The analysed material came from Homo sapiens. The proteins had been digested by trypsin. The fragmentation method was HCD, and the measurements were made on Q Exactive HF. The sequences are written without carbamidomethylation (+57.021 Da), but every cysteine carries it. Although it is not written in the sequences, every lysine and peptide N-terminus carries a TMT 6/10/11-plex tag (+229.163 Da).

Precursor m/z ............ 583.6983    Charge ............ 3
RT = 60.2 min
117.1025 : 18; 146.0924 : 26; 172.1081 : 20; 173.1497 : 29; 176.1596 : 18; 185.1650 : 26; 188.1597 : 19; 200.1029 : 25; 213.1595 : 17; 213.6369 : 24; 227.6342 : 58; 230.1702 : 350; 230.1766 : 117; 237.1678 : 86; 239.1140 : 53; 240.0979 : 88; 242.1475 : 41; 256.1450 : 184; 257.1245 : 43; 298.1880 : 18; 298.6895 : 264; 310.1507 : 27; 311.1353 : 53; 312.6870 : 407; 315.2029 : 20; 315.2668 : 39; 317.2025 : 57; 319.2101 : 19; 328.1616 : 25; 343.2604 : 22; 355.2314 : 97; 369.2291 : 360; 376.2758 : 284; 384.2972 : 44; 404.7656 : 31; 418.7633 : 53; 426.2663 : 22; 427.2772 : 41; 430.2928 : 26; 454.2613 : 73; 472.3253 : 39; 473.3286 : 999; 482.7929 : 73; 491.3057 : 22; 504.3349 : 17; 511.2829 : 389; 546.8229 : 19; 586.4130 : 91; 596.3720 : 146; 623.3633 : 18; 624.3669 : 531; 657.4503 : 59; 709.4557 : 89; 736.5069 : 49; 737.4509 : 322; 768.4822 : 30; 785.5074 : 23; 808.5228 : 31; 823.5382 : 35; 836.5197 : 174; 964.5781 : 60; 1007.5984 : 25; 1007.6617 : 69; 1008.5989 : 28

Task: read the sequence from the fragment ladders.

Precursor record: m/z 583.6983 | charge 3+ | neutral mass 1748.073 Da.

y series, read from the C-terminus, beginning at water plus a proton (19.018):
y1 376.2758: +357.2580 = K(+229.16)
y2 473.3286: +97.0528 = P
y3 586.4130: +113.0844 = L/I
y4 657.4503: +71.0373 = A
y5 785.5074: +128.0571 = Q
The last y ion falls 963.57 short of MH+, which corresponds to an unassigned stretch

b series | from N-terminus | start H+ (1.007):
b1 317.2025: +316.1952 = S with the terminal +229.16
b2 454.2613: +137.0588 = H
b3 511.2829: +57.0216 = G
b4 624.3669: +113.0840 = L/I
b5 737.4509: +113.0840 = L/I
b6 836.5197: +99.0688 = V
b7 964.5781: +128.0584 = Q

Matched peptide: SHGLLVQQALPK. Calculated mass: 1748.071 Da. The masses do not tell L from I, so that choice is not read from the ladders.

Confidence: confident, 99%
Peaks accounted for: 376.2758 -> y1, 473.3286 -> y2, 237.1678 -> y2^2, 586.4130 -> y3, 657.4503 -> y4, 785.5074 -> y5, 317.2025 -> b1, 454.2613 -> b2, 227.6342 -> b2^2, 511.2829 -> b3, 256.1450 -> b3^2, 624.3669 -> b4, 312.6870 -> b4^2, 737.4509 -> b5, 369.2291 -> b5^2, 836.5197 -> b6, 418.7633 -> b6^2, 964.5781 -> b7, 482.7929 -> b7^2, 546.8229 -> b8^2, 768.4822 -> y5-NH3, 426.2663 -> a2, 596.3720 -> a4, 709.4557 -> a5, 808.5228 -> a6, 172.1081 -> int(QA-CO), 185.1650 -> int(LV-CO), 200.1029 -> int(QA), 213.1595 -> int(LV), 257.1245 -> int(QQ), 328.1616 -> int(QQA), 230.1702 -> cleaved tag